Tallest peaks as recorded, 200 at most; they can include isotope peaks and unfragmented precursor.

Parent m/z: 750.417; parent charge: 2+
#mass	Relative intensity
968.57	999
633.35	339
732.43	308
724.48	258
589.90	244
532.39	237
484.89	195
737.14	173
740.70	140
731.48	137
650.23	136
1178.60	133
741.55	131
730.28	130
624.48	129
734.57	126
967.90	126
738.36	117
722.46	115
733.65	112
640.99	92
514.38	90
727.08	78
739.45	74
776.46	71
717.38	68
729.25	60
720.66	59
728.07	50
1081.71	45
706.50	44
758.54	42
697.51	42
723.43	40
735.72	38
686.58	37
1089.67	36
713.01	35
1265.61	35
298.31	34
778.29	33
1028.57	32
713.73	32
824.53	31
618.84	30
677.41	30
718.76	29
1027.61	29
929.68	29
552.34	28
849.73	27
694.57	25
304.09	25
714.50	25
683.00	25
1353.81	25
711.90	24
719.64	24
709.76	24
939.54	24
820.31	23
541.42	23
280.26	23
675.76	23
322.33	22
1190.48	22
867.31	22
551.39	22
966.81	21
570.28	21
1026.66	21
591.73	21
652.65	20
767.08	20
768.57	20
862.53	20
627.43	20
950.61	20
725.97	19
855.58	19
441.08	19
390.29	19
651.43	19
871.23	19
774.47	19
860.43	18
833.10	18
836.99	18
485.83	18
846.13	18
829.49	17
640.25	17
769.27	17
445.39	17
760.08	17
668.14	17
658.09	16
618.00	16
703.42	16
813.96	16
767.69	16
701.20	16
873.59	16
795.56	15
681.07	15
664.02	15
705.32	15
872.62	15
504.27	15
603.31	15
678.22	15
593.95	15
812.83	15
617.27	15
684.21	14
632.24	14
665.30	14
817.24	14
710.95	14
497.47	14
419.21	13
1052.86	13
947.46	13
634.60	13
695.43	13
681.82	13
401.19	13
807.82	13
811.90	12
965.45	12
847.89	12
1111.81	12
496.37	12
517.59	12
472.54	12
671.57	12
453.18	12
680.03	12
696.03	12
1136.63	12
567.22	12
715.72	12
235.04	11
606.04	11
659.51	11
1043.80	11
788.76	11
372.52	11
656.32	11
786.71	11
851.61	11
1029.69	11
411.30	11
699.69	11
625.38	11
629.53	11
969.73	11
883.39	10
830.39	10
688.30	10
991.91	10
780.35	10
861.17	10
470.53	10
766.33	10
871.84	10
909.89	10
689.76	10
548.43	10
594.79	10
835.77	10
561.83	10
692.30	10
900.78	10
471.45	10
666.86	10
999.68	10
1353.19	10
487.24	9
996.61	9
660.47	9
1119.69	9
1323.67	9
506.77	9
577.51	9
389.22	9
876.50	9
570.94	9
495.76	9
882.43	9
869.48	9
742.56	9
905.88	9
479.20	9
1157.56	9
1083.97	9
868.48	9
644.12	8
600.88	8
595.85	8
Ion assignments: 724.48 y6+; 968.57 y8+; 484.89 y8++; 1081.71 y9+; 541.42 y9++; 1178.60 y10+; 589.90 y10++; 633.35 y11++; 322.33 b3+; 532.39 b5+; 776.46 b7+; 298.31 y2-H2O+; 706.50 y6-H2O+; 624.48 y11-H2O++; 304.09 b3-H2O+; 514.38 b5-H2O+; 758.54 b7-H2O+; 969.73 y8+ isotope
Likeliest peptide: SFSPIPFPPLTYK[Label:13C(6)] (high)
Calculated mass: 1498.8167 Da; Share of listed intensity explained: 38%; Backbone bonds with an ion: 5 of 12; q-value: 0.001; From protein: Pre-mRNA-splicing factor 8 (PRP8, P33334); Protein's organism: Saccharomyces cerevisiae; Observed mass: 1498.819 Da; Residues the ladder does not order: S1-F2, P6-F7, P8-K13

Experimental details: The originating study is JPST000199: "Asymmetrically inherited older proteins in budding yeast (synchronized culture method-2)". The sample comes from Saccharomyces cerevisiae. Conditions of this sample: run type: fraction series; material: mother cells; time: one synchronized cell cycle from virgin G1 cells; fraction: 22. Enzymatic digestion was performed using trypsin. Measurements were performed with LTQ Orbitrap as the instrument. Fragments were measured at unit resolution, so match them within 0.5 m/z.